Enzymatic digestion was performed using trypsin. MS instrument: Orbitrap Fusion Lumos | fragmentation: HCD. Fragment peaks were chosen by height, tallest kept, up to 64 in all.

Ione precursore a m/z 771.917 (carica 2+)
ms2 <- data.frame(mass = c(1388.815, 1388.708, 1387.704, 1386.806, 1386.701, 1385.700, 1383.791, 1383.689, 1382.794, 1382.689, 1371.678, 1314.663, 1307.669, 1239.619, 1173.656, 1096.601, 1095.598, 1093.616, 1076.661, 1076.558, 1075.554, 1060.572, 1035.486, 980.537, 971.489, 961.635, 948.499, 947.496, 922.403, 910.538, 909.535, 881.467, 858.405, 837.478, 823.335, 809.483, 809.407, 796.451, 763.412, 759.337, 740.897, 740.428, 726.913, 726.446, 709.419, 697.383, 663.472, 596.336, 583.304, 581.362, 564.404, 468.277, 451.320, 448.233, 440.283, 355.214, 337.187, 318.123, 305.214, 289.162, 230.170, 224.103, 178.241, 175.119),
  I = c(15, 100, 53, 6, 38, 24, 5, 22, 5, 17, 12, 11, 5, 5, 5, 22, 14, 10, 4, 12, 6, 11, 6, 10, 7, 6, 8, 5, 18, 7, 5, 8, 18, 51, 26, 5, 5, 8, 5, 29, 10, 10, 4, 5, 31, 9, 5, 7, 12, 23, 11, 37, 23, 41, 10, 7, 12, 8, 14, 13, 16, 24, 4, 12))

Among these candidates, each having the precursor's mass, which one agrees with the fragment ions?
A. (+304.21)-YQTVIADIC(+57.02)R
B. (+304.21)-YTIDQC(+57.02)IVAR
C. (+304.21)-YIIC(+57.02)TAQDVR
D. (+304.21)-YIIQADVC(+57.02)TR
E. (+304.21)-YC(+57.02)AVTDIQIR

It's A: (+304.21)-YQTVIADIC(+57.02)R.

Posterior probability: 99%
Marked peaks:
m/z 175.119: y1 +R
m/z 448.233: y3 +IC(+57.02)
m/z 947.496: y8
m/z 1075.554: y9 +Q
m/z 468.277: b1 +(+304.21)-Y
m/z 596.336: b2 +Q
m/z 697.383: b3 +T
m/z 796.451: b4 +V
m/z 909.535: b5 +I
m/z 1095.598: b7 +AD
m/z 318.123: y2-NH3
m/z 440.283: a1
m/z 305.214: tag ion